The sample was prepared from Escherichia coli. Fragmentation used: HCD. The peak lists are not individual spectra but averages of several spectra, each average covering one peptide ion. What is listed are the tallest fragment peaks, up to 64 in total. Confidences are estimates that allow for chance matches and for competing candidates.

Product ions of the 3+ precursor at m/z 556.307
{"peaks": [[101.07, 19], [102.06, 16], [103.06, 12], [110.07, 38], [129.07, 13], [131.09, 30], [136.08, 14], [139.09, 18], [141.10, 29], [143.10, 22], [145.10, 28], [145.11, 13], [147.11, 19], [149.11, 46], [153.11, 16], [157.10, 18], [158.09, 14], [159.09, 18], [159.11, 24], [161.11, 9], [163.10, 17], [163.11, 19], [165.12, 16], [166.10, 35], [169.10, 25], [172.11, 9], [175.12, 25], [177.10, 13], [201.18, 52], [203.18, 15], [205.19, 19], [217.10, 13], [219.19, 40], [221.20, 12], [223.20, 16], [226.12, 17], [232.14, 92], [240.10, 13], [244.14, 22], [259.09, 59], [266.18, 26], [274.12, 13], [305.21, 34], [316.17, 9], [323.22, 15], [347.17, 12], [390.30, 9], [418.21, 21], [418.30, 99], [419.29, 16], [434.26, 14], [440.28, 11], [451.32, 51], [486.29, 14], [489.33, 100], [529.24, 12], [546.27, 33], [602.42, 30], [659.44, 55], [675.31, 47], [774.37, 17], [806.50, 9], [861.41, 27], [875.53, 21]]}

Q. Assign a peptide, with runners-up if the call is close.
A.
1) [+304.2054]-LALGFSVEQADGR - 0.99

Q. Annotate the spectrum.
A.
- imm Q, 101.07
- imm E, 102.06
- y1-NH3+, 158.09
- y1+, 175.12
- y2+, 232.14
- whole tag, 305.21
- y3+, 347.17
- a1+, 390.30
- y4+, 418.21
- b1+, 418.30
- b1+ M+1, 419.29
- b2+, 489.33
- y5-NH3+, 529.24
- y5+, 546.27
- b3+, 602.42
- b4+, 659.44
- y6+, 675.31
- y7+, 774.37
- b5+, 806.50
- y8+, 861.41
- b6-H2O+, 875.53

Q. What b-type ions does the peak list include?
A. b1, b2, b3, b4 and b5.

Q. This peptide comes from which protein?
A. Maltose/maltodextrin transport system permease protein MalG (malG, P68183), residues 61 to 73.

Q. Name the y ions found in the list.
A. y1, y2, y3, y4, y5, y6, y7 and y8.

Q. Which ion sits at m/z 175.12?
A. m/z 175.12 is identified as y1+, representing the last residue (R), charge 1+.